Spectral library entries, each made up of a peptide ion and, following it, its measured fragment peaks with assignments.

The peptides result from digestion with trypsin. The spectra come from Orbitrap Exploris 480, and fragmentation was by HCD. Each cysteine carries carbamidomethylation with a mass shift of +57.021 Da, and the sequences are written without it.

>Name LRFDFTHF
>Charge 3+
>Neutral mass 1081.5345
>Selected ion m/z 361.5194
M/Z	norm. int.	annotation
110.071	58	immonium H
112.087	6	immonium R-NH3
120.081	100	immonium F
128.107	3
129.102	4
130.086	3
136.076	3
138.066	3
147.113	3
156.077	3
166.086	5	y1
167.093	4
175.119	5
185.103	4
195.088	6
211.144	3
218.035	42
222.088	3
232.051	6
235.108	3	internal FD-CO
238.104	3
239.114	18	internal TH
252.583	4
253.166	34	b2-NH3
254.058	3
260.562	8
260.580	7
261.588	7
263.103	5	internal FD
270.193	17	b2
273.580	3
274.578	54
282.089	3
282.569	9
285.135	5	y2-H2O
289.073	23
289.091	3
294.136	7
303.145	23	y2
308.099	6
310.600	3
316.107	3
316.167	17
317.104	65
343.259	3
347.219	5
381.144	6
386.182	6	y3-H2O
389.266	4	a3
392.057	3
404.193	13	y3
417.261	4	b3
419.204	17	internal RFD
435.063	10
460.302	5
485.233	4	y7^2
532.287	24	b4
551.261	5	y4
566.272	4	internal RFDF
623.288	3
639.325	3
649.310	8
666.288	3	y5
667.321	10
//
Probability correct: 99%

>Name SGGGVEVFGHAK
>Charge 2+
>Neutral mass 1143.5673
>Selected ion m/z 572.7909
M/Z	norm. int.	annotation
110.071	17	immonium H
117.066	14	a2
129.102	23	y1-H2O
130.086	8	y1-NH3
136.076	15
145.061	25	b2
147.113	18	y1
157.061	6
157.097	6	internal GV
175.119	5
184.072	7	b3-H2O
186.124	5
195.087	5	internal GH
199.108	6
201.124	5	y2-NH3
202.082	16	b3
209.103	6	internal HA
214.082	7
214.119	6	internal GGV
218.150	14	y2
226.119	4
229.118	7	internal VE
231.109	9	a4
241.093	10	b4-H2O
243.145	13
256.129	5
259.104	59	b4
260.197	5
266.125	5	internal GHA
271.141	6	internal GGGV
313.150	8
330.177	41	a5
340.162	6	b5-H2O
342.156	10	internal FGH
355.209	20	y3
358.172	15	b5
377.193	4
385.203	8	y7-H2O^2
412.230	31	y4
413.193	9	internal FGHA
441.225	5	internal VFGH
459.217	4	a6
469.204	7	b6-H2O
472.253	5	y9^2
487.212	8	b6
500.764	5	y10^2
512.261	7
514.236	12
542.271	8	y5-NH3
552.255	6
559.298	65	y5
564.281	4	precursor-NH3^2
570.267	13
641.300	12
649.305	6
658.367	52	y6
677.303	4
769.397	24	y7-H2O
787.409	100	y7
813.458	11
886.477	15	y8
943.499	13	y9
950.517	5
1000.521	12	y10
//
Probability correct: 99%

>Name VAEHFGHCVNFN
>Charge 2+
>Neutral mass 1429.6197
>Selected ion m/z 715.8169
M/Z	norm. int.	annotation
110.071	46	immonium H
120.081	61	immonium F
133.043	26	immonium C(cam)
133.061	36	y1
143.118	29	a2
171.113	34	b2
232.112	12	internal CV-CO
234.124	40
249.098	8	internal EH-H2O
260.106	9	internal CV
262.119	30	y2-H2O
263.103	19	y2-NH3
267.109	14	internal EH
280.129	36	y2
290.114	11
338.146	8	internal AEH
342.156	8	internal HFG
355.118	7	internal GHC
374.149	15	internal CVN
375.688	10
377.146	9	y3-NH3
389.685	13	b7^2
394.172	6	y3
398.198	18
409.219	17	a4
420.164	7
424.196	33
426.682	14
437.214	26	b4
455.703	72
469.700	100	b8^2
473.730	16
482.198	7
491.203	11
502.186	9	internal FGHC
505.237	27
519.235	26	b9^2
526.721	22
553.745	16
556.287	14	a5
558.231	7
562.258	20
567.747	9	b10-NH3^2
568.228	9
576.256	81	b10^2
584.282	23	b5
601.255	7
627.281	7
641.304	18	b6
649.792	9	b11^2
707.302	9	precursor-NH3^2
750.367	23	a7
778.362	49	b7
830.322	6	y7-NH3
847.381	15
852.355	12
862.363	8
910.398	15	a8
938.393	36	b8
977.394	8	y8-NH3
981.398	8
1009.468	11	a9
1037.461	17	b9
1151.504	29	b10
//
Probability correct: 99%

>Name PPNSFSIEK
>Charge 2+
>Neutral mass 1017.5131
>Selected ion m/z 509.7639
M/Z	norm. int.	annotation
110.071	8
120.081	10	immonium F
126.055	11
129.102	74	y1-H2O
130.086	62	y1-NH3
136.076	8
143.118	6
147.113	84	y1
167.082	5
167.118	5	a2
184.108	8	internal PN-CO
195.113	10	b2
212.103	24	internal PN
240.135	18
258.146	45	y2-H2O
276.156	31	y2
281.125	5	internal PNS-H2O
299.136	11	internal PNS
309.156	12	b3
378.177	5	b4-H2O
389.240	8	y3
396.188	13	b4
401.181	5
418.171	7
418.209	5
428.192	6
446.203	7	internal PNSF
452.232	8	y8-H2O^2
452.726	16	y8-NH3^2
461.237	72	y8^2
463.229	5
476.271	23	y4
492.245	5
500.760	6	precursor-H2O^2
501.254	4	precursor-NH3^2
515.220	11
515.268	7
525.245	8	b5-H2O
533.235	14	internal PNSFS
543.257	12	b5
602.293	7	a6
610.299	5
612.277	36	b6-H2O
618.324	5
623.339	12	y5
628.308	10
630.288	65	b6
646.317	4	internal PNSFSI
697.366	7
710.372	37	y6
715.377	29	a7
725.361	23	b7-H2O
743.372	29	b7
775.362	9
785.453	6
806.405	4	y7-H2O
807.389	9	y7-NH3
824.414	56	y7
844.418	8	a8
854.401	5	b8-H2O
872.414	23	b8
890.428	7
903.458	8	y8-H2O
921.467	100	y8
//
Probability correct: 99%

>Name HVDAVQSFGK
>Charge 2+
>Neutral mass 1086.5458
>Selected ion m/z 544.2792
M/Z	norm. int.	annotation
110.071	100	immonium H
112.087	3
120.081	19	immonium F
129.102	43	y1-H2O
130.086	18	y1-NH3
136.076	11
138.066	6
147.113	30	y1
164.118	6
173.128	5
175.119	20
185.128	4
186.124	8	y2-H2O
187.108	4	y2-NH3
198.087	5	internal QS-H2O
201.123	3
204.134	26	y2
207.113	4
209.104	3
209.140	64	a2
216.098	4	internal QS
237.135	35	b2
244.093	3
260.197	10
261.156	4
286.138	7	internal VDA
334.151	6	b3-H2O
351.203	12	y3
352.162	7	b3
372.164	3
414.207	4
415.191	4
423.199	13	b4
438.235	18	y4
476.769	3
494.272	5	a5
498.777	14
501.231	3
512.288	71
515.257	16
516.312	4
522.267	16	b5
526.302	4
533.268	13
549.267	5	y5-NH3
557.304	10
566.293	8	y5
646.352	5
650.326	8	b6
658.279	15
665.361	4	y6
675.300	3
719.347	7	b7-H2O
733.383	9
736.398	8	y7
737.351	7	b7
786.337	15
788.394	5
828.420	25
849.459	8
851.425	38	y8
871.426	3
950.494	18	y9
968.442	4
//
Probability correct: 99%

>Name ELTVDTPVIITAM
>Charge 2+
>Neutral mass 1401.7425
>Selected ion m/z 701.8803
M/Z	norm. int.	annotation
120.081	7
129.102	4
133.032	4
145.097	18
150.058	37	y1
169.134	6
171.113	7
173.092	28
173.128	8
175.119	12
187.071	8
197.128	28
199.181	5
201.123	42
215.139	41	a2
217.082	4
221.096	23	y2
225.124	8	b2-H2O
227.176	6
229.118	60
243.134	19	b2
268.166	4
298.176	7	internal TPV
300.155	24
308.160	6
310.213	25	internal PVI
316.150	7	internal TVD
322.143	8	y3
326.171	20	b3-H2O
344.181	7	b3
379.233	5
397.245	5
399.223	4
402.212	7
407.228	5
411.261	5	internal TPVI
413.203	10	internal VDTP
413.239	11
419.240	100
423.296	5	internal PVII
425.239	9	b4-H2O
439.255	4
506.333	8
512.268	4
524.345	5	internal PVIIT
526.284	8
534.267	10
613.311	4
623.296	5
641.310	19	b6-H2O
647.350	22
659.324	10	b6
708.391	5
726.401	4
760.434	27
837.435	14	b8-H2O
855.445	13	b8
873.519	21
950.520	7	b9-H2O
968.529	6	b9
1002.562	7
1059.582	36	y10
1172.667	17
1173.669	19
//
Probability correct: 99%